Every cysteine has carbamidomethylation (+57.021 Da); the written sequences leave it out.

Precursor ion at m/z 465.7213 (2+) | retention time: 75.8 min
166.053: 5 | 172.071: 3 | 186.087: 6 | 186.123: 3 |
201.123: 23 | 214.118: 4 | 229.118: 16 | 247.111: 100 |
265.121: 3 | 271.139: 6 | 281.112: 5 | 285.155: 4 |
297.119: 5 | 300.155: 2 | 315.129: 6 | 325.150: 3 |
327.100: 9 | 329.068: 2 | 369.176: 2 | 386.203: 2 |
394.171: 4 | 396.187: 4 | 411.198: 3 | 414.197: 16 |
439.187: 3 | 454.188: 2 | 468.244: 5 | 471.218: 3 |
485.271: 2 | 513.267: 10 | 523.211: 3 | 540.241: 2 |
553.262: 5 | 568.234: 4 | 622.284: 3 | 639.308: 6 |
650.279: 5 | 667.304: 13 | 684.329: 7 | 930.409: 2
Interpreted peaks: y2 +PM (247.11); b2 +VE (229.12); b3 +A (300.16); b4 +N (414.20); b5 +V (513.27); b7 +GN (684.33); b4-H2O (396.19); b6-NH3 (553.26); b7-NH3 (667.30); a2 (201.12); a4 (386.20); a5 (485.27); internal GN (172.07); internal AN (186.09); internal NV-CO (186.12); internal NV (214.12); internal NVG (271.14); internal ANV (285.16); internal EAN-H2O (297.12); internal EAN (315.13)
Top candidate: VEANVGNPM - 0.98
Monoisotopic mass: 929.4277 Da; Error: +0.4 ppm; Bond coverage: 5 of 8; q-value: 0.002; Protein match: Elongation factor G (fusA, A0A0V8RY34); Position in protein: 482-490; Organism: Schaalia odontolytica; Measured neutral mass: 929.428 Da; Peptide ends: one end was not made by the enzyme; Order not shown by the fragments: V1-E2, G6-N7, P8-M9

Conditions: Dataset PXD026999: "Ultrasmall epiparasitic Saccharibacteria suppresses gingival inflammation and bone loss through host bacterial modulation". Taxon: Schaalia odontolytica. The sample: material: cell wall; medium: brain heart infusion (BHI) broth; time: 24 h growth; extract: mutanolysin-released cell wall proteins. The protease here was trypsin. MS used: Orbitrap Fusion.